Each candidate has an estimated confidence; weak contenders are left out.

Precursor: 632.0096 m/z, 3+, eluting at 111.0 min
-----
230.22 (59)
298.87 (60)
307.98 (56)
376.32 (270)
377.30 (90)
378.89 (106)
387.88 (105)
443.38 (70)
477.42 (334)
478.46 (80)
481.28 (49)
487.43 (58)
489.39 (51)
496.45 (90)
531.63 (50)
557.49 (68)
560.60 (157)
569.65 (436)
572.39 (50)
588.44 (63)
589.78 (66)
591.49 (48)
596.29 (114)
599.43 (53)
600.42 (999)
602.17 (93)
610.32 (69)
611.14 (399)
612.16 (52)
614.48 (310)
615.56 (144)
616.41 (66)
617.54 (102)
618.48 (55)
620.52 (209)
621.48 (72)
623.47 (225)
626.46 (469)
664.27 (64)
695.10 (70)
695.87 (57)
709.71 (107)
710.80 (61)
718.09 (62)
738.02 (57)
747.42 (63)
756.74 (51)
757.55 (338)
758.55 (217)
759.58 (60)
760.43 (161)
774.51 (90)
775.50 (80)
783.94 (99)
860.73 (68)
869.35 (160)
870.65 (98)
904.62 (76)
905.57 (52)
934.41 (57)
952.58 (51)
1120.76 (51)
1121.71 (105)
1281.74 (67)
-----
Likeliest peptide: [TMT6plex]-VLSLN[Deamidated]FSEC[Carbamidomethyl]HTK[TMT6plex] - high, 90%
PTMs: a TMT 6/10/11-plex tag on the N-terminus, deamidation on N5, carbamidomethylation on C9 and a TMT 6/10/11-plex tag on K12 | Calculated mass: 1893.0072 Da | Precursor error: -0.1 ppm | Intensity explained: 42% | Bonds covered: 6 of 11 | Organism: Homo sapiens
Labelled peaks:
307.98,y3^2
376.32,y1
377.30,y1 13C
387.88,y4^2
477.42,y2
478.46,y2 13C
560.60,y7-H2O^2 or b8^2
569.65,y7^2
596.29,y3-H2O
614.48,y3
615.56,y3 13C
626.46,prec-H2O^3
709.71,b10^2
757.55,b5
758.55,b5 13C
774.51,y4
904.62,b6
905.57,b6 13C
1120.76,b8

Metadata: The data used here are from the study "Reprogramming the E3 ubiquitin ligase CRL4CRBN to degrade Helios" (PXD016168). Sample species: Homo sapiens. Digestion: trypsin. Recorded with CID fragmentation (instrument: Orbitrap Fusion Lumos). Fragments were measured at unit resolution, so match them within 0.5 m/z.